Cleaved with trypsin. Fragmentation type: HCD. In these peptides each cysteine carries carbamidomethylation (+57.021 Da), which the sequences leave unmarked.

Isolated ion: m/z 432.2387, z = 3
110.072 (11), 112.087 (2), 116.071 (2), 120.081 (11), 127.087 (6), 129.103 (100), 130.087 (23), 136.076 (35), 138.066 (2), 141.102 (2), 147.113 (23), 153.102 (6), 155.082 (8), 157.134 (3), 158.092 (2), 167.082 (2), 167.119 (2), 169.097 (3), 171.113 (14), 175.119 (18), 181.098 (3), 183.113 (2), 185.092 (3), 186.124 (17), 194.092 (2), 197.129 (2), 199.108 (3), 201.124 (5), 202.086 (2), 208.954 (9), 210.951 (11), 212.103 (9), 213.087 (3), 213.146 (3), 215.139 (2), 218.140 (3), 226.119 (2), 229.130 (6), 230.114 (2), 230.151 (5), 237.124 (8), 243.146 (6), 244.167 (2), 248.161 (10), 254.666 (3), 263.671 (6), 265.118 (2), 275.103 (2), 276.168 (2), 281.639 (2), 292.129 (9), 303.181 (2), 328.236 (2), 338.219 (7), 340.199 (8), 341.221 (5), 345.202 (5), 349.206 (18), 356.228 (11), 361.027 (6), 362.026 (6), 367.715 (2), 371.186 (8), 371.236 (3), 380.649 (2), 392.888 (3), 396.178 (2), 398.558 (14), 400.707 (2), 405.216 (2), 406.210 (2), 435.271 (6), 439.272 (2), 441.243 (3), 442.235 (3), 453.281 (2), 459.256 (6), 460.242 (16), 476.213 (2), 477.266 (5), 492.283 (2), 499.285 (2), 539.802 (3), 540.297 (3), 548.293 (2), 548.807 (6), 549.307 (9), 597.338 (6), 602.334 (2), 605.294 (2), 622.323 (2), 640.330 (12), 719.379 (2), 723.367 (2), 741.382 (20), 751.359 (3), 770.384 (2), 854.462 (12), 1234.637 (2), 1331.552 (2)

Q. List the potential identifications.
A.
  TPGGKLTYQTTK	firm, 99%

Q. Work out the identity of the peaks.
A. 116.07 -> y2-NH3²⁺ | 129.10 -> y1-H2O | 130.09 -> y1-NH3 | 136.08 -> imm(Y) | 147.11 -> y1 | 171.11 -> a2 | 181.10 -> b2-H2O | 199.11 -> b2 | 212.10 -> int(PGG) | 230.15 -> y2-H2O | 243.15 -> int(GGK) | 248.16 -> y2 | 340.20 -> int(PGGK) | 349.21 -> y3 | 356.23 -> int(GGKL) | 371.19 -> y6²⁺ | 398.56 -> y11³⁺ | 441.24 -> b5 | 453.28 -> int(PGGKL) | 459.26 -> y4-H2O | 460.24 -> y4-NH3 | 477.27 -> y4 | 539.80 -> y10-H2O²⁺ | 540.30 -> y10-NH3²⁺ | 548.81 -> y10²⁺ | 597.34 -> y11²⁺ | 622.32 -> y5-H2O | 640.33 -> y5 | 723.37 -> y6-H2O | 741.38 -> y6 | 854.46 -> y7